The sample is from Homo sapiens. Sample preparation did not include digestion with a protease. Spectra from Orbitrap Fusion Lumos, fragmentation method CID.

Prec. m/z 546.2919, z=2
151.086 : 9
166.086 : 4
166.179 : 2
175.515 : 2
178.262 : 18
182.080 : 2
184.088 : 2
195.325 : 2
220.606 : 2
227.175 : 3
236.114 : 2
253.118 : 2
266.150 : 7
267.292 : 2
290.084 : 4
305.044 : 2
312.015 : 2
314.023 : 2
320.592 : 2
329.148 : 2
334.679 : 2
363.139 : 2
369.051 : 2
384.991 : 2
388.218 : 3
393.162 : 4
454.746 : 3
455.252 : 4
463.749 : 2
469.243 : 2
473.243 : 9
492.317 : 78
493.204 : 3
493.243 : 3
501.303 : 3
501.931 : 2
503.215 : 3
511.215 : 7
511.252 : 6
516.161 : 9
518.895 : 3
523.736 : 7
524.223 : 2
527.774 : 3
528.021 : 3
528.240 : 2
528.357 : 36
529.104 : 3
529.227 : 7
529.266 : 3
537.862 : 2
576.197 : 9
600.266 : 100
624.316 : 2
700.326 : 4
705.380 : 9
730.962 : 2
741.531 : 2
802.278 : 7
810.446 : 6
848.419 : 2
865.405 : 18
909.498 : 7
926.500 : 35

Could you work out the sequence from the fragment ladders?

A neutral mass of 1090.569 Da follows from the precursor at m/z 546.2919 with charge 2+.

From a start of water plus a proton (19.018), the y ions read from the C-terminal end:
y1 166.086: +147.068 = F
y2 329.148: +163.062 = Y
y4 503.215: +174.067 = a gap consistent with S + S
y5 600.266: +97.051 = P
y(n) 865.405: +265.139 = a gap consistent with H + K
Interval from the last y ion to the full peptide (MH+): 226.17 = a gap consistent with L/I + L/I

For the b series, read from the N-terminus and start from a proton (1.007):
b2 227.175: +226.168 = a gap consistent with L/I + L/I
b(n) 492.317: +265.142 = a gap consistent with H + K
b(n) 926.500: +434.183 = residues left unassigned
(MH+ - H2O) less the final b ion: 147.07 = F

What the steps support is <226.168><265.142>P<174.067>YF; they leave the rest open.

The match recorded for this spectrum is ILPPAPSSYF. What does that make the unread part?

IL weighs 226.168, for the gap of 226.168.
PPA weighs 265.143, for the gap of 265.142.
SS weighs 174.064, for the gap of 174.067.
Whole peptide: calculated 1090.570 Da, measured 1090.569.

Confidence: very strong, 99%
Identified fragments: 166.086 is y(1), 329.148 is y(2), 503.215 is y(4), 600.266 is y(5), 865.405 is y(8), 227.175 is b(2), 492.317 is b(5), 926.500 is b(9), 266.150 is PPA internal